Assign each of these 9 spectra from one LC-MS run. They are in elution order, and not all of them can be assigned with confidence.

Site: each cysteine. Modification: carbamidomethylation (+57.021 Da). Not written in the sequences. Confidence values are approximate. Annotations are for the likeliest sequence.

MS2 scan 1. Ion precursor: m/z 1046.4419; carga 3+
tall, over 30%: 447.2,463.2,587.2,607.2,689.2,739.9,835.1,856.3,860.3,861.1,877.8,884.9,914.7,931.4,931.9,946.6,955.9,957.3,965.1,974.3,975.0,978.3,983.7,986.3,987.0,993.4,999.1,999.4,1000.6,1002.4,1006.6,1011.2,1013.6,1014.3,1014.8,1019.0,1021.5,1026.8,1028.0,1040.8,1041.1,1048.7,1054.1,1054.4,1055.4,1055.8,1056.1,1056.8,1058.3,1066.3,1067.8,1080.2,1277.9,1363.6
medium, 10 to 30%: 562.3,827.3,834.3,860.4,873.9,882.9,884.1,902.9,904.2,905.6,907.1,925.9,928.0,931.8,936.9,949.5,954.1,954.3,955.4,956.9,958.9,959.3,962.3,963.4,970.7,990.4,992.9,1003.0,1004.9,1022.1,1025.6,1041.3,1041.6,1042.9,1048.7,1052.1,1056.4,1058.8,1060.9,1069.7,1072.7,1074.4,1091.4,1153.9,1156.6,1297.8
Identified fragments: nothing assigned
ID: unassigned
Neutral mass: 3136.304 Da

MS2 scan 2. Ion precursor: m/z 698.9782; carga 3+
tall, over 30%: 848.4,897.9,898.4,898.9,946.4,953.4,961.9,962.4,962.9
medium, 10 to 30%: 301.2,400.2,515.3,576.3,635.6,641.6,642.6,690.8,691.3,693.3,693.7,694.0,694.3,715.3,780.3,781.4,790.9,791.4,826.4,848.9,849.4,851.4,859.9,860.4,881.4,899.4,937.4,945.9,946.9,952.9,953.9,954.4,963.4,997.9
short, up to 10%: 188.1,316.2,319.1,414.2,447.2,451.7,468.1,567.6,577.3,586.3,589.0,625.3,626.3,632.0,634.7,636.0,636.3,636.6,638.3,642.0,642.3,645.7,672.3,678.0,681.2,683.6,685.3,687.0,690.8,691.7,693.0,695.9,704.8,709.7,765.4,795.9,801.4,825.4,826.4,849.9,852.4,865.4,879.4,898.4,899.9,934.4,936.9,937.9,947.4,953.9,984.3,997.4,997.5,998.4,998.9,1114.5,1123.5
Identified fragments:
* 780.3 = y6
* 879.4 = y7
* 1123.5 = y9
* 690.8 = y11^2
* 790.9 = y13^2
* 848.4 = y14^2
* 897.9 = y15^2
* 962.4 = y16^2
* 997.9 = y17^2
* 301.2 = b3
* 400.2 = b4
* 515.3 = b5
* 586.3 = b6
* 715.3 = b7
* 881.4 = b16^2
* 945.9 = b17^2
* 316.2 = y2-18
* 826.4 = b8-18
* 693.3 = precursor-18^3
ID: TAQVDAEEKEDVKSCAEW, 99%
Precursor error: -4.0 ppm; Cleavages seen: 12 of 17; Taxon: Homo sapiens; Neutral mass: 2093.913 Da; Order not shown by the fragments: E8-K9, E10-D11, K13-A16

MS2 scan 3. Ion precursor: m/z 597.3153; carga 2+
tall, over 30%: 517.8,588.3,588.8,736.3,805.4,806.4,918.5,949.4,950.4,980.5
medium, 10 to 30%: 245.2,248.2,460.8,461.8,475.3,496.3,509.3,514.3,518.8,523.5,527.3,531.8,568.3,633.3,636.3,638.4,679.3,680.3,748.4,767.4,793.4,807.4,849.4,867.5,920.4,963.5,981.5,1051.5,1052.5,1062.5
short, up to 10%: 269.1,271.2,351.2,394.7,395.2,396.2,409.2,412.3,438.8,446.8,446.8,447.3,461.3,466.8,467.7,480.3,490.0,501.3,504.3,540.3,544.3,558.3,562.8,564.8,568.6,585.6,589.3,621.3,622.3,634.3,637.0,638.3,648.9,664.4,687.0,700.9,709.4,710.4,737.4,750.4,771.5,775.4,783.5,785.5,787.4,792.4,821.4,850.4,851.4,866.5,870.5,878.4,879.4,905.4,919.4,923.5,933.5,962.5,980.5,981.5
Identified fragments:
* 245.2 = y2
* 501.3 = y4
* 638.4 = y5
* 767.4 = y6
* 866.5 = y7
* 923.5 = y8
* 980.5 = y9
* 1051.5 = y10
* 271.2 = b4
* 821.4 = b9
* 949.4 = b10
* 1062.5 = b11
* 621.3 = y5-17
* 750.4 = y6-17
* 849.4 = y7-17
* 905.4 = y8-18
* 962.5 = y9-18
* 963.5 = y9-17
* 409.2 = b6-18
* 793.4 = a9
* 588.3 = precursor-18^2
* 850.4 = y7-17+i
* 1052.5 = y10+i
ID: AAAGGVEHQQLL, 99%
Precursor error: -3.3 ppm; Cleavages seen: 10 of 11; Taxon: Homo sapiens; Neutral mass: 1192.616 Da; Order not shown by the fragments: none

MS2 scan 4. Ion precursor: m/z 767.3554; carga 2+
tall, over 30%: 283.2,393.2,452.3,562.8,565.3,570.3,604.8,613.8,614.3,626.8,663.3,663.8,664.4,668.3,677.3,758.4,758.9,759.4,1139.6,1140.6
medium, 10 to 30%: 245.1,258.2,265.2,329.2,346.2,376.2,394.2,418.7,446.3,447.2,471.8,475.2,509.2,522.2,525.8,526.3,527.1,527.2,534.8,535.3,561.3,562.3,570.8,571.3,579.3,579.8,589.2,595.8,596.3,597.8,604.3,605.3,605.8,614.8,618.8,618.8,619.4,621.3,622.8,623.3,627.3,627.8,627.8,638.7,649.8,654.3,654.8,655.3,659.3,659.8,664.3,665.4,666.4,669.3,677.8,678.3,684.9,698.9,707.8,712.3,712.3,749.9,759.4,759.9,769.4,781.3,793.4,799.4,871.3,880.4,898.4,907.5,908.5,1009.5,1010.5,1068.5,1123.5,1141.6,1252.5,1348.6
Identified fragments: nothing assigned
ID: no reliable match
Neutral mass: 1532.696 Da

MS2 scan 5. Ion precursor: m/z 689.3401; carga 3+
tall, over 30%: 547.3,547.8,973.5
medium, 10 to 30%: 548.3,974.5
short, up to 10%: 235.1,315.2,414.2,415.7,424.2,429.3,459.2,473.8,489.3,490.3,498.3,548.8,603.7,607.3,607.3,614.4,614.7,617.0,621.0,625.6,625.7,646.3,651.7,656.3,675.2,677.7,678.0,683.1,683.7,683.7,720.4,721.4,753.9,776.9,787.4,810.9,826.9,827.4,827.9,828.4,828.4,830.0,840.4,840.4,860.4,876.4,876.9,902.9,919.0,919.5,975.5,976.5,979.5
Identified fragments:
* 547.3 = y9^2
* 826.9 = y14^2
* 876.4 = y15^2
* 973.5 = b9
* 974.5 = b9+i
ID: [Acetyl]-ASNVTNKTDPRSMNSRVF, 90%
Precursor error: -1.3 ppm; Cleavages seen: 3 of 17; Taxon: Homo sapiens; Neutral mass: 2064.998 Da; Order not shown by the fragments: A1-N3, T5-D9, P10-F18

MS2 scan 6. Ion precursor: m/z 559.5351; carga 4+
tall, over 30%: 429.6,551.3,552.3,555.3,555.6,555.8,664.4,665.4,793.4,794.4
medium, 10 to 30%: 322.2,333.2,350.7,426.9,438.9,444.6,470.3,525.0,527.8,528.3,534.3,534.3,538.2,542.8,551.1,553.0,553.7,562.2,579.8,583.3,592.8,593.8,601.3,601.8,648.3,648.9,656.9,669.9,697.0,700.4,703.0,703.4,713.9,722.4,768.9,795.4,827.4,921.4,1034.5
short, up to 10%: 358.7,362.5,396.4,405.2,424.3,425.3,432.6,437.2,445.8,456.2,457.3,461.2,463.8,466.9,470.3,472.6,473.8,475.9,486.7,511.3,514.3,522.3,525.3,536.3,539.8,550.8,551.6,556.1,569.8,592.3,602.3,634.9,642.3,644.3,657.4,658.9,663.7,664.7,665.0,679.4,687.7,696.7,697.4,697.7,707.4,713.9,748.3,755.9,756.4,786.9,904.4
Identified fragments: nothing assigned
ID: no peptide assigned
Neutral mass: 2234.111 Da

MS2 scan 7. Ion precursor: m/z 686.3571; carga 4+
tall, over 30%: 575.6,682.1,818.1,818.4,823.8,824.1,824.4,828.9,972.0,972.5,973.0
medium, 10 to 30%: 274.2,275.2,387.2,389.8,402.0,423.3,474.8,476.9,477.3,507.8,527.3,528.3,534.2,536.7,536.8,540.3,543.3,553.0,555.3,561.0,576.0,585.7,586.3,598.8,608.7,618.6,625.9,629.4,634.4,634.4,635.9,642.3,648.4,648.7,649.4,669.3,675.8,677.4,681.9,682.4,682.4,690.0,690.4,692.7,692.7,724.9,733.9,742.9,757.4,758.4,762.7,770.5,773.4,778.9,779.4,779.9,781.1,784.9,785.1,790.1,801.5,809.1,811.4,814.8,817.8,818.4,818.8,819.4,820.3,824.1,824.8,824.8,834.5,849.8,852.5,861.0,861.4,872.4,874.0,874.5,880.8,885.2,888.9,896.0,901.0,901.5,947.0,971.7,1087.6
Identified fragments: nothing assigned
ID: no confident match
Neutral mass: 2741.399 Da

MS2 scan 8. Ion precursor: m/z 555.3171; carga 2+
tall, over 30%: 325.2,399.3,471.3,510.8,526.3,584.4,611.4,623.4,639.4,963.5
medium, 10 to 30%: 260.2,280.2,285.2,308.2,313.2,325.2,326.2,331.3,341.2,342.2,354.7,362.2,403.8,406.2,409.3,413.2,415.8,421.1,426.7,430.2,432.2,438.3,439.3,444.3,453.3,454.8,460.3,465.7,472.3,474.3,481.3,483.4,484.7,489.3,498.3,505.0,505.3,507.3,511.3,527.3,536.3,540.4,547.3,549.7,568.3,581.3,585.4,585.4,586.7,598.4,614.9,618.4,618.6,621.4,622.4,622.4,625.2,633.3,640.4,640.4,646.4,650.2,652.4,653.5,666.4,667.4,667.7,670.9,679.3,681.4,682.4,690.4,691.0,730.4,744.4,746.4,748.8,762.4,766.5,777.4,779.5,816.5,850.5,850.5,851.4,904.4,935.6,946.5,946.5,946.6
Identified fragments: nothing assigned
ID: none found
Neutral mass: 1108.620 Da

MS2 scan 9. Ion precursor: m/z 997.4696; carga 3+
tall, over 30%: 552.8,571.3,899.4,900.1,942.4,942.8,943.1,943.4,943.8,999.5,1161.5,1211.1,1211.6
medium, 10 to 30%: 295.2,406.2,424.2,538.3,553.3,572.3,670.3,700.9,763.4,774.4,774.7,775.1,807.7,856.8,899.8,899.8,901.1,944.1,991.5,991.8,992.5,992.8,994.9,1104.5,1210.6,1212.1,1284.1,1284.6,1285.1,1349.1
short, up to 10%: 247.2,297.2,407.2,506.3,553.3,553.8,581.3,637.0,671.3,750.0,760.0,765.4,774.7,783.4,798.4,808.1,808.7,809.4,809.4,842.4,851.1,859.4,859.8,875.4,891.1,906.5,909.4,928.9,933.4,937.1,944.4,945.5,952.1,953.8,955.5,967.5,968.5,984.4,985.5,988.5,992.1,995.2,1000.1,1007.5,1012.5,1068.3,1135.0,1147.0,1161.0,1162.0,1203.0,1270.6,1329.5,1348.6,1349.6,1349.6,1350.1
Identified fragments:
* 295.2 = y2
* 424.2 = y3
* 571.3 = y4
* 670.3 = y5
* 783.4 = y6
* 1211.6 = y10
* 859.8 = y14^2
* 538.3 = b4
* 763.4 = b6
* 552.8 = b9^2
* 700.9 = b12^2
* 1161.5 = b20^2
* 774.7 = b20^3
* 1211.1 = b21^2
* 807.7 = b21^3
* 1284.6 = b22^2
* 856.8 = b22^3
* 1349.1 = b23^2
* 899.4 = b23^3
* 942.8 = b24^3
* 406.2 = y3-18
* 842.4 = b7-18
* 765.4 = b13^2 or y6-18
* 1104.5 = b9 or b19^2
* 991.8 = precursor-18^3
* 572.3 = y4+i
ID: RLMHPQPEDPAKESYQDANLVFEEF, 99%
Precursor error: -1.6 ppm; Cleavages seen: 12 of 24; Taxon: Homo sapiens; Neutral mass: 2989.387 Da; Order not shown by the fragments: R1-H4, P5-Q6, P7-D9, P10-A11, E13-Y15, Q16-N19

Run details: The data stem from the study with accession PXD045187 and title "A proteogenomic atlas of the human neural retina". The analysed material came from Homo sapiens. Conditions of this sample: material: neural retina; clinical group: healthy (no visual impairment). The proteins were cleaved with chymotrypsin. MS used: timsTOF Pro 2. Expect fragment mass errors of up to 0.5 m/z.